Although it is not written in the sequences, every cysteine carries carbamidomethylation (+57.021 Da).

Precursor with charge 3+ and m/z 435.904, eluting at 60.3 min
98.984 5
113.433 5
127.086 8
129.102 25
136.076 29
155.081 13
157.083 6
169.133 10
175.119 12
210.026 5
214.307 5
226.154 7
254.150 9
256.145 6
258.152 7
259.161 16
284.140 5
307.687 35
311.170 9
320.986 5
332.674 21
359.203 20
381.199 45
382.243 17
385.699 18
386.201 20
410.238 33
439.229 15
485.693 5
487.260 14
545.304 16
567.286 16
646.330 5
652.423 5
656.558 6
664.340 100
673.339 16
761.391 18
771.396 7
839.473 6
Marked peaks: 127.086 -> internal-GP-CO, 136.076 -> Imm-Y, 155.081 -> internal-GP, 175.119 -> y1, 254.150 -> internal-GPV, 258.152 -> y2-H2O, 332.674 -> y5^2, 381.199 -> y6^2, 382.243 -> internal-KGPV, 439.229 -> y3, 545.304 -> b5, 567.286 -> y4, 646.330 -> y5-H2O, 664.340 -> y5, 761.391 -> y6
Top candidate: YKGPVPPQYTR (high, 99%)
PTMs: none; Elemental formula: C61H92N16O16; Calculated monoisotopic mass: 1304.6877 Da; Explained intensity: 53%; Backbone bonds with an ion: 5 of 10; Protein's organism: Trypanosoma cruzi; Stretches of unproven order: Y1-V5, Y9-T10

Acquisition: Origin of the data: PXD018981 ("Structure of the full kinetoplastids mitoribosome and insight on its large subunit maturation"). Species listed for the study: Leishmania tarentolae and Trypanosoma cruzi cruzi. Proteins were subjected to digestion with trypsin. MS/MS acquired on Q Exactive.